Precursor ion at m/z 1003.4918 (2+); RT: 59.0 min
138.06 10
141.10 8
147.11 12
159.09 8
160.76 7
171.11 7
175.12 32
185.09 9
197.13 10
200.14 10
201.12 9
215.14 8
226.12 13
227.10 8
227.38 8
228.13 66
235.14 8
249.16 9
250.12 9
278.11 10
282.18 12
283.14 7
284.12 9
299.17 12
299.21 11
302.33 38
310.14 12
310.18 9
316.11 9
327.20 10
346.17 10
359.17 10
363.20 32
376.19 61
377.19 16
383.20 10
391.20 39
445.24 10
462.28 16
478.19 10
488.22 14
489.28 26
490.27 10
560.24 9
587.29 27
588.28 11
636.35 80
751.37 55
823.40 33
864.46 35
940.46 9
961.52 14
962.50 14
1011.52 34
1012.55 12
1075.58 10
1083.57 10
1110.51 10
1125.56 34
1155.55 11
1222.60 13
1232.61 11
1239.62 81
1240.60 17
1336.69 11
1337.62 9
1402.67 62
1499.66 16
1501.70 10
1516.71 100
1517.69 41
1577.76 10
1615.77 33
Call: GGLYVNYNNFIDFISNR (prob. 99%)
Modified residues: none | Precursor mass error: -0.2 ppm | Share of listed intensity explained: 62% | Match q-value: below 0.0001 | Measured neutral mass: 2004.969 Da | Order not fixed by the main ion series: G1-L3, S15-N16
Ion assignments:
171.11	internal-GL
175.12	y1
200.14	a3
201.12	internal-IS
228.13	b3
250.12	internal-NY-CO
278.11	internal-NY
359.17	y3-NH3
363.20	a4
376.19	y3
391.20	b4
489.28	y4
490.27	b5
587.29	b6-NH3
636.35	y5
751.37	y6
864.46	y7
1011.52	y8
1125.56	y9
1222.60	y10-NH3
1239.62	y10
1402.67	y11
1516.71	y12
1517.69	b13
1615.77	y13

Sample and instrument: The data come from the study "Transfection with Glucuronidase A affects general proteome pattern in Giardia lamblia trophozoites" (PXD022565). Species: Giardia duodenalis assemblage B. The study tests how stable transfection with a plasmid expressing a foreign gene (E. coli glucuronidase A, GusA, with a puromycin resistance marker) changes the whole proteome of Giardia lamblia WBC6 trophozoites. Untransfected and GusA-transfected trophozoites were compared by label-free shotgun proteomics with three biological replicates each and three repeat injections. Sample details: strain: WBC6; material: trophozoites; genotype: wild type (untransfected); medium: modified TYI-S-33. Digested with trypsin. These are HCD spectra acquired on Q Exactive HF.